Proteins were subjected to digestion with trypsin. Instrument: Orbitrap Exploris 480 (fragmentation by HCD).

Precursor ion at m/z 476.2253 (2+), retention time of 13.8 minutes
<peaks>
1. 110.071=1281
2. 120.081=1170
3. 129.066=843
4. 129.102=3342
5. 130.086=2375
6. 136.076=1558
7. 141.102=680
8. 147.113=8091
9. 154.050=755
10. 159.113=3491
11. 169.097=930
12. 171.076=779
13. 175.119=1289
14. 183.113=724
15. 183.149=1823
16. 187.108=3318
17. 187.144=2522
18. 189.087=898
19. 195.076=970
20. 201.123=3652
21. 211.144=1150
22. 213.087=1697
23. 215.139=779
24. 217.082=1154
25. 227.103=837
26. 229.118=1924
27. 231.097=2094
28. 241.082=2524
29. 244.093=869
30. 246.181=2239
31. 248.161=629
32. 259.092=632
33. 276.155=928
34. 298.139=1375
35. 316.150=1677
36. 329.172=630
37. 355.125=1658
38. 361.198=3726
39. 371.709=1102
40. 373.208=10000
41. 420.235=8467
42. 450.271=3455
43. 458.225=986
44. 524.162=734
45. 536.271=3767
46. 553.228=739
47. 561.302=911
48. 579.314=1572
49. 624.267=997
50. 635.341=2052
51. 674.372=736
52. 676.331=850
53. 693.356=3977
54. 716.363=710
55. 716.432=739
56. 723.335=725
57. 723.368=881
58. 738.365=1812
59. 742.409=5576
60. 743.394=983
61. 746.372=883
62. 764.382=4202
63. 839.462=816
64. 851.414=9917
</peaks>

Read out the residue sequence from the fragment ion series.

The neutral mass calculated from the precursor m/z 476.2253 and charge 2+ is 950.436 Da.

y series, reading in from the C-terminus, initial value water plus a proton (19.018):
y1 147.113: +128.095 = K
y2 246.181: +99.068 = V
y4 450.271: +204.090 = possibly F + G
y5 579.314: +129.043 = E
y6 693.356: +114.042 = N
Spacing between the final y ion and MH+: 258.09 = a gap consistent with E + E

So far the sequence reads [258.09]NE[204.090]VK, with masses in place of the unread parts.

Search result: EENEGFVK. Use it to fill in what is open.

Gap 258.09 -> EE (258.085)
Gap 204.090 -> GF (204.090)
The peptide's calculated mass is 950.435 Da.

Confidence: firm
Labelled peaks: y1 at 147.113; y6 at 693.356; y4 at 450.271; y1-H2O at 129.102; b2-H2O at 241.082; y1-NH3 at 130.086; y2 at 246.181; a2 at 231.097; b3-H2O at 355.125; y5 at 579.314; immonium F at 120.081; y5-H2O at 561.302; y6-NH3 at 676.331; b2 at 259.092
Likely co-fragmented peptide: VSEVYPEK, charge 2, m/z 475.74; its peaks: b2 at 187.108; y2 at 276.155; b3 at 316.150; y3 at 373.208; y4 at 536.271; y5 at 635.341; y6 at 764.382; y7 at 851.414